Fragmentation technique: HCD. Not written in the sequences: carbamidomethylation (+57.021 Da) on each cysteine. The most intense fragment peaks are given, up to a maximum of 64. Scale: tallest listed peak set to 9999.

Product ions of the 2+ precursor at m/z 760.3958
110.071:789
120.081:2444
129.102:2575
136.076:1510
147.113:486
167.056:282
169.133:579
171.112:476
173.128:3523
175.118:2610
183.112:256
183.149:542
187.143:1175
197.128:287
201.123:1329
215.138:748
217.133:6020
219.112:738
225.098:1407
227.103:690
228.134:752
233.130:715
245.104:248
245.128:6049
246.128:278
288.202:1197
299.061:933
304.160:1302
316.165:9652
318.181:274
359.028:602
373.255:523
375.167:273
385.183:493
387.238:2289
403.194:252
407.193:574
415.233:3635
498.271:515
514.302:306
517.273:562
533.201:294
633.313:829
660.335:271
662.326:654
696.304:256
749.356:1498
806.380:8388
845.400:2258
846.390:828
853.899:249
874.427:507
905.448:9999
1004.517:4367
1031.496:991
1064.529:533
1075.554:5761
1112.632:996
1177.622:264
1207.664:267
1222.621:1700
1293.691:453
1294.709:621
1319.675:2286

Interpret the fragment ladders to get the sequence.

Precursor at m/z 760.3958 and 2+, hence neutral mass 1518.777 Da.

y series read C-terminus first; origin at water plus a proton (19.018):
y1 175.118: +156.100 = R
y3 373.255: +198.137 = a gap consistent with V + V
y5 662.326: +289.071 = a gap that fits C(+57.02) + E (order open)
y6 749.356: +87.030 = S
y7 806.380: +57.024 = G
y8 905.448: +99.068 = V
y9 1004.517: +99.069 = V
y10 1075.554: +71.037 = A
y11 1222.621: +147.067 = F
y12 1319.675: +97.054 = P
From the last y ion to the intact peptide (MH+): 200.11 = a gap that fits L/I + S, or T + V (order open)

Putting the steps together: <gap 200.11>PFAVVGS<gap 289.071><gap 198.137>R. This is not a full sequence.

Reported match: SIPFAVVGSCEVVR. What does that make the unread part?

200.11: SI, 200.116 by calculation
289.071: C(+57.02)E, 289.073 by calculation
198.137: VV, 198.137 by calculation
Peptide mass: 1518.786 Da (calculated).

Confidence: 0.99
Matched peaks:
m/z 905.448: y(8)
m/z 316.165: internal-PFA
m/z 806.380: y(7)
m/z 245.128: internal-PF
m/z 217.133: internal-PF-CO
m/z 1075.554: y(10)
m/z 1004.517: y(9)
m/z 415.233: internal-PFAV
m/z 173.128: a(2)
m/z 175.118: y(1)
m/z 120.081: F immonium
m/z 1319.675: y(12)
m/z 1222.621: y(11)
m/z 749.356: y(6)
m/z 201.123: b(2)
m/z 219.112: internal-FA
m/z 662.326: y(5)
m/z 373.255: y(3)
m/z 498.271: b(5)-H2O
m/z 171.112: internal-AV
m/z 514.302: internal-PFAVV
m/z 318.181: internal-FAV
m/z 660.335: y(12)++
m/z 183.112: b(2)-H2O